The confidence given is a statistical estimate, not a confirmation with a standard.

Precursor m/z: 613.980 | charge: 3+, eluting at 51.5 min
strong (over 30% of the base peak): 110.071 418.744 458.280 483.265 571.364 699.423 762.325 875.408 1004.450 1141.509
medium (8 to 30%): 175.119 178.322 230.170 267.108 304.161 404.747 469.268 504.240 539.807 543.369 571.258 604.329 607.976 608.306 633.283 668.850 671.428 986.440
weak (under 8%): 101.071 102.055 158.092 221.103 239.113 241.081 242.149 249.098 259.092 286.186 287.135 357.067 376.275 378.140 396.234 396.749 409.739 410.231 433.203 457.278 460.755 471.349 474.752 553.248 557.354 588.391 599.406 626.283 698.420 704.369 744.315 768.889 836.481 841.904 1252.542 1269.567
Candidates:
#1 (tmt)-K(succ)IQHELEEAEER: 45%
#2 (tmt)-K(succ)LQHELEEAEER: 45%
Neutral mass: 1838.918 Da
Ions assigned under the best match:
175.12 → y1
304.16 → y2
433.20 → y3
504.24 → y4
633.28 → y5
762.33 → y6
875.41 → y7
1004.45 → y8
1141.51 → y9
571.26 → y9²⁺
1269.57 → y10
458.28 → b1
571.36 → b2
286.19 → b2²⁺
699.42 → b3
836.48 → b4
418.74 → b4²⁺
483.27 → b5²⁺
539.81 → b6²⁺
604.33 → b7²⁺
668.85 → b8²⁺
704.37 → b9²⁺
768.89 → b10²⁺
158.09 → y1-NH3
287.14 → y2-NH3
744.32 → y6-H2O
986.44 → y8-H2O
1252.54 → y10-NH3
626.28 → y10-H2O²⁺
409.74 → b4-H2O²⁺
410.23 → b4-NH3²⁺
474.75 → b5-NH3²⁺
543.37 → a2
671.43 → a3
607.98 → p-H2O³⁺
608.31 → p-NH3³⁺
239.11 → int(HE-CO)
241.08 → int(EE-H2O)
242.15 → int(IQ)
249.10 → int(HE-H2O)
259.09 → int(EE)
267.11 → int(HE)
101.07 → imm(Q)
102.06 → imm(E)
110.07 → imm(H)
230.17 → tag ion

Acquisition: The analysed material came from Mus musculus. Conditions of this sample: strain: C57BL/6J; material: quadriceps muscle; extract: TiO2 phosphopeptide enrichment (acetyl-lysine flow-through); sex: female; mixed groups: young, aged, aged + Corylin, pooled reference. The peptides come from proteins digested with trypsin. Tandem mass spectra were obtained on Orbitrap Fusion Lumos.